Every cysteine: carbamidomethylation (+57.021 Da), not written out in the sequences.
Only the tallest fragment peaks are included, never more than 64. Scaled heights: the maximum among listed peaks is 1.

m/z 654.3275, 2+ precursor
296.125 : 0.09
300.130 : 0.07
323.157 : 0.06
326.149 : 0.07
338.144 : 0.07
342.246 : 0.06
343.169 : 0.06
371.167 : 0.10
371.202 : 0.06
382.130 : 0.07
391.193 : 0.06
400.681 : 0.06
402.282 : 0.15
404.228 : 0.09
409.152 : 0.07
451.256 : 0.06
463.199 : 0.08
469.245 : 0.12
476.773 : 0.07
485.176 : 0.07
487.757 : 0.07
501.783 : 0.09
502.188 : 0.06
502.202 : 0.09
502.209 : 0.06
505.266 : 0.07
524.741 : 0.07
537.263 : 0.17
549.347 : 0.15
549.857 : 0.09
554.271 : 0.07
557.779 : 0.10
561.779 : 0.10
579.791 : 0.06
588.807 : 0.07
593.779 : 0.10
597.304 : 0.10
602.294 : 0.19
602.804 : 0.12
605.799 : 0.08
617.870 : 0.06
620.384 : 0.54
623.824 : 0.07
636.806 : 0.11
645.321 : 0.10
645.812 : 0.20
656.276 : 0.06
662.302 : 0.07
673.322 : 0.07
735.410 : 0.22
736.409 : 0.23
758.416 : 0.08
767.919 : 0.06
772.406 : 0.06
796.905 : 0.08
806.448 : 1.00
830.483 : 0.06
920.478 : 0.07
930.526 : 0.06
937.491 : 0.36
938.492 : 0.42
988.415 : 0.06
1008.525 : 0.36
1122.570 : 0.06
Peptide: NANAMADAFVKR
Certainty: 0.99
Could also be: none
PTMs: none
Theoretical neutral mass: 1306.6452 Da
Mass error: -3.6 ppm
Matched intensity: 53%
Backbone bonds with an ion: 9 of 11
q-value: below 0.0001
Residues whose order the peaks leave open: V10-R12
Peaks accounted for:
mz,ion
300.13,b3
343.17,a4
371.17,b4
402.28,y3
469.25,y8^2
485.18,b5-NH3
502.21,b5
549.35,y4
597.30,y11^2
620.38,y5
645.32,parent-H2O^2
645.81,parent-NH3^2
735.41,y6
806.45,y7
937.49,y8
938.49,y8+i
988.42,b10-NH3
1008.53,y9
1122.57,y10

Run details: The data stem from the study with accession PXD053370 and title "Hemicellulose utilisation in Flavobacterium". Source species: Flavobacterium sp. F52. Experimental condition: strain: DSM2064 (UW101); material: whole cells; medium: minimal A medium with xyloglucan. Digestion enzyme: trypsin. Source instrument: Orbitrap Fusion.